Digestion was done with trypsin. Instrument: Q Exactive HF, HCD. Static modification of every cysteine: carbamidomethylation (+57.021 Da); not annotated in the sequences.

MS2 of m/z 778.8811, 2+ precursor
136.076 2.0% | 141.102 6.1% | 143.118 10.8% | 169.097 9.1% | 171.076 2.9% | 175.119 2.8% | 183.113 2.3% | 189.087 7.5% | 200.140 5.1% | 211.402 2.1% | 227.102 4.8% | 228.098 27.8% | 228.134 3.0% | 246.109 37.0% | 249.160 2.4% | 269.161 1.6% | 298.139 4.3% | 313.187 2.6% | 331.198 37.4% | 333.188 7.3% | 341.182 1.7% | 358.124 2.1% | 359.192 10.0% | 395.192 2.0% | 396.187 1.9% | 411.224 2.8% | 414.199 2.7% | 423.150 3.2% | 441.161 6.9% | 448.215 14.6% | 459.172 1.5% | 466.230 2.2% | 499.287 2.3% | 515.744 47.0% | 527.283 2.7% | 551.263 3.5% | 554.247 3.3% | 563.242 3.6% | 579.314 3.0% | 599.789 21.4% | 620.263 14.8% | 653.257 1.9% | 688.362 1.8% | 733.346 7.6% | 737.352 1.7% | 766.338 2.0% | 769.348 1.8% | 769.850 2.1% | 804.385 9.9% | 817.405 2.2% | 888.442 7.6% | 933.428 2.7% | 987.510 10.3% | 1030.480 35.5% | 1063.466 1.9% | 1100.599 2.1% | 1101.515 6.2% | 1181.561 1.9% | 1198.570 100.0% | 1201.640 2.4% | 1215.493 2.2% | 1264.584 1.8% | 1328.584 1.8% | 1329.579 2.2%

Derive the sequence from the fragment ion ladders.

A neutral mass of 1555.748 Da follows from the precursor at m/z 778.8811 with charge 2+.

Take water plus a proton (19.018) as the start and read the y series from the C-terminus:
y1 175.119: +156.101 = R
y3 333.188: +158.069 = possibly A + S, or G + T
y4 448.215: +115.027 = D
y5 563.242: +115.027 = perhaps D
y6 620.263: +57.021 = G
y7 733.346: +113.083 = L/I
y8 804.385: +71.039 = A
y9 933.428: +129.043 = E
y10 1030.480: +97.052 = P
y11 1101.515: +71.035 = A
y12 1198.570: +97.055 = P
Last y ion to whole peptide (MH+): 358.18 = an unresolved gap

Stepping through the b ions from the N-terminus, beginning from a proton (1.007):
b2 189.087: +188.080 = possibly G + M, or S + T
b3 246.109: +57.022 = G
b4 359.192: +113.083 = L/I
b6 527.283: +168.091 = possibly A + P

Combined: <gap 188.080>GLPAPEALG<gap 115.027>D<gap 158.069>R. These steps give only the mass of each gap. Mass does not tell L from I, so L stands for either.

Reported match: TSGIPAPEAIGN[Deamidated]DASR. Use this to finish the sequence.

The gap of 188.080 is TS, calculated 188.080.
The gap of 115.027 is N[Deamidated], calculated 115.027.
The gap of 158.069 is AS, calculated 158.069.
Peptide mass: 1555.748 Da (calculated).

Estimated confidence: 0.99
Assigned peaks: y1 at 175.119, y3 at 333.188, y4 at 448.215, y5 at 563.242, y6 at 620.263, y7 at 733.346, y8 at 804.385, y9 at 933.428, y10 at 1030.480, y10^2 at 515.744, y11 at 1101.515, y11^2 at 551.263, y12 at 1198.570, y12^2 at 599.789, b2 at 189.087, b3 at 246.109, b4 at 359.192, b6 at 527.283, b2-H2O at 171.076, b3-H2O at 228.098, b4-H2O at 341.182, a4 at 331.198, a6 at 499.287, internal PA-CO at 141.102, internal PA at 169.097, internal PE at 227.102, internal APE at 298.139, internal PAPE at 395.192, internal PEAI at 411.224, internal PAPEA at 466.230, internal PAPEAI at 579.314